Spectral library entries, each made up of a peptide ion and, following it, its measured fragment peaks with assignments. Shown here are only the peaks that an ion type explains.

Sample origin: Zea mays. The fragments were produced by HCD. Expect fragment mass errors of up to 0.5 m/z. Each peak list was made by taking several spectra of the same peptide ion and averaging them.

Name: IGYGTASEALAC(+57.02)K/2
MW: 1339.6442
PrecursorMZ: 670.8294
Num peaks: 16
135.9 999 imm(Y)
143.2 171 a2
147.1 215 y1
171.1 267 b2
289.2 77 y2-H2O
307.1 211 y2
378.3 227 y3
491.3 140 y4
562.4 154 y5
691.5 85 y6
778.4 352 y7
849.5 246 y8
950.6 150 y9
1007.6 277 y10
1227.7 164 y12
1228.7 110 y12 iso1
Probability: 99%